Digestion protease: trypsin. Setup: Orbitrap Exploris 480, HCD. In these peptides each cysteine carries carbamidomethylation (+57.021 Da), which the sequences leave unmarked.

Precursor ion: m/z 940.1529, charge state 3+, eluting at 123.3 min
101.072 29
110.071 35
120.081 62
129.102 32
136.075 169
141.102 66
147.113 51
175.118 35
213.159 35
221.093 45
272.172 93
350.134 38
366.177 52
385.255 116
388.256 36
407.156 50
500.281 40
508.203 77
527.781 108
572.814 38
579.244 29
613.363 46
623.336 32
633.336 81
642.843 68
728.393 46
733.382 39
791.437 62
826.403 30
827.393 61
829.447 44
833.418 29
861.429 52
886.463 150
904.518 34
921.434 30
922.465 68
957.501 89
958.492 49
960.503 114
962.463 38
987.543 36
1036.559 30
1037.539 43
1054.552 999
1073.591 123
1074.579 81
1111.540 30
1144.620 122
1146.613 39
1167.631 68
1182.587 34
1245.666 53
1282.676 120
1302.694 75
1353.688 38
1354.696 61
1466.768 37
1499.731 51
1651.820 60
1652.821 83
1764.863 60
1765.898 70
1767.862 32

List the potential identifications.
* DIHPGLPMVLATGYADLPAGTDIDLPR - 99%

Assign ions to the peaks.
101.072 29 unknown
110.071 35 imm H
120.081 62 unknown
129.102 32 unknown
136.075 169 imm Y
141.102 66 unknown
147.113 51 unknown
175.118 35 y1
213.159 35 VL internal
221.093 45 GY internal
272.172 93 y2
350.134 38 YAD internal
366.177 52 b3
385.255 116 y3
388.256 36 unknown
407.156 50 GYAD internal
500.281 40 y4
508.203 77 unknown
527.781 108 y10 2+
572.814 38 b11 2+
579.244 29 unknown
613.363 46 y5
623.336 32 b12 2+
633.336 81 b6
642.843 68 b13-H2O 2+
728.393 46 y6
733.382 39 b14 2+
791.437 62 unknown
826.403 30 b16 2+
827.393 61 unknown
829.447 44 y7
833.418 29 unknown
861.429 52 b8
886.463 150 y8
904.518 34 unknown
921.434 30 unknown
922.465 68 b18-H2O 2+
957.501 89 y9
958.492 49 unknown
960.503 114 b9
962.463 38 unknown
987.543 36 unknown
1036.559 30 unknown
1037.539 43 y10-NH3
1054.552 999 y10
1073.591 123 b10
1074.579 81 unknown
1111.540 30 unknown
1144.620 122 b11
1146.613 39 unknown
1167.631 68 y11
1182.587 34 unknown
1245.666 53 b12
1282.676 120 y12
1302.694 75 b13
1353.688 38 y13
1354.696 61 y13 M+1
1466.768 37 unknown
1499.731 51 y14-NH3
1651.820 60 b16
1652.821 83 b16 M+1
1764.863 60 unknown
1765.898 70 unknown
1767.862 32 unknown

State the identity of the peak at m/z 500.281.
For m/z 500.281, the assignment is y4: the last 4 residues (DLPR), charge 1+.

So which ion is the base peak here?
Ion: y10. m/z: 1054.552. Corresponds to the last 10 residues (PAGTDIDLPR), charge 1+.

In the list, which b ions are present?
b3, b6, b8, b9, b10, b11, b12, b13, b14 and b16.